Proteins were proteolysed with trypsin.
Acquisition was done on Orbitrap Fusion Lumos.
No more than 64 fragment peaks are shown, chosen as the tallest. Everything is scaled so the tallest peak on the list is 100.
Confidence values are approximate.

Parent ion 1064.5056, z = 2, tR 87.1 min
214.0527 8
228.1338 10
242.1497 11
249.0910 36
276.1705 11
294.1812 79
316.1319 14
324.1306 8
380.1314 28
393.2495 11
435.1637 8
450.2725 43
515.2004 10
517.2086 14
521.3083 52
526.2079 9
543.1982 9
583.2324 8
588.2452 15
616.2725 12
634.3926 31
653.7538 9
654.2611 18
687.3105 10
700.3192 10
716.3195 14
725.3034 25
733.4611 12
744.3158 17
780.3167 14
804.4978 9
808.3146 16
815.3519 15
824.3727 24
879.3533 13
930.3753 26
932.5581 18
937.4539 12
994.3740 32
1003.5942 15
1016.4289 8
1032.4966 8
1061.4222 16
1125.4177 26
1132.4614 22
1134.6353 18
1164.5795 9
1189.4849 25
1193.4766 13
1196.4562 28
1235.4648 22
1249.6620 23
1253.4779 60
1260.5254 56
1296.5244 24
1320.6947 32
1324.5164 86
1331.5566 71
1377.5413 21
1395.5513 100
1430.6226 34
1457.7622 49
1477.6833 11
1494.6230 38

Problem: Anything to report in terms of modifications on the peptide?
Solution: Reportable modification: yes; oxidation on M2.

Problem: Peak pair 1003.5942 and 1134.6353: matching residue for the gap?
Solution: The gap comes to 131.0411. The residue that fits is methionine (M), residue mass 131.0405.

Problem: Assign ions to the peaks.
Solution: 228.1338 [AGV internal], 242.1497 [AAV internal], 249.0910 [b2], 276.1705 [y2-H2O], 294.1812 [y2], 316.1319 [b3-CH4SO], 324.1306 [HAD internal], 380.1314 [b3], 393.2495 [y3], 450.2725 [y4], 515.2004 [a4], 521.3083 [y5], 543.1982 [b4], 634.3926 [y6], 653.7538 [b12-H2O++], 733.4611 [y7], 744.3158 [b6-CH4SO], 780.3167 [a6], 804.4978 [y8], 808.3146 [b6], 815.3519 [b7-CH4SO], 879.3533 [b7], 930.3753 [b8-CH4SO], 932.5581 [y10], 994.3740 [b8], 1003.5942 [y11], 1061.4222 [b9-CH4SO], 1125.4177 [b9], 1132.4614 [b10-CH4SO], 1134.6353 [y12], 1189.4849 [b11-CH4SO], 1196.4562 [b10], 1235.4648 [b11-H2O], 1249.6620 [y13], 1253.4779 [b11], 1296.5244 [a12], 1320.6947 [y14], 1324.5164 [b12], 1331.5566 [b13-CH4SO], 1377.5413 [b13-H2O], 1395.5513 [b13], 1430.6226 [b14-CH4SO], 1457.7622 [y15], 1494.6230 [b14]

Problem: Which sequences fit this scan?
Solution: TM(ox)MYQHADMAGAAVIAGVFK (probable)

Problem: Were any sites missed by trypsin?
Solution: None.